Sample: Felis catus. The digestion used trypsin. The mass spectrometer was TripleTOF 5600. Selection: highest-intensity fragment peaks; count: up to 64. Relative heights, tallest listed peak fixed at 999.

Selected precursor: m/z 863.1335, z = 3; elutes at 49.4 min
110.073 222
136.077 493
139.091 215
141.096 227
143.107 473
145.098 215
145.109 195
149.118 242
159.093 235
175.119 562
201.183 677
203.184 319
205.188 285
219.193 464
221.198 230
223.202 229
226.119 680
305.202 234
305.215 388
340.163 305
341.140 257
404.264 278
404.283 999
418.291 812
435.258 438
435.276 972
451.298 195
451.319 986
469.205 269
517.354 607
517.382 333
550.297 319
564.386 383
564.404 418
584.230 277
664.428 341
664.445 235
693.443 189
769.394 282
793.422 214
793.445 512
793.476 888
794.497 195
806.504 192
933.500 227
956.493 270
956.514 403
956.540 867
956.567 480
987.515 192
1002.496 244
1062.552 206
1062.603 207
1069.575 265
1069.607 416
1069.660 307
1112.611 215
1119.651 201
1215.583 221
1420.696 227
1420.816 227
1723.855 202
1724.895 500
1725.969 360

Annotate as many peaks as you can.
{"y1 +K[iTRAQ8plex]": 451.32, "y2 +L": 564.40, "y3 +E": 693.44, "b1 +[iTRAQ8plex]-V": 404.28, "b3 +LF": 664.43, "b4 +E": 793.48, "b5 +Y": 956.54, "b6 +L": 1069.61, "internal-PQN": 340.16, "internal-PQNE": 469.21, "internal-PQNED": 584.23, "imm(Y)": 136.08, "whole tag": 305.22}

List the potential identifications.
[iTRAQ8plex]-VLFEYLPQNEDELELK[iTRAQ8plex] [very strong, 99%]

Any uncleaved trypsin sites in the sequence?
None were missed.

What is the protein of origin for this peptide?
CD2 associated protein (CD2AP, A0ABI7XTI8), residues 186 to 201.

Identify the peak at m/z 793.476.
The ion at m/z 793.476 is b4, corresponding to the first 4 residues (VLFE), charge 1+.

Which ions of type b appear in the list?
b1, b3, b4, b5 and b6.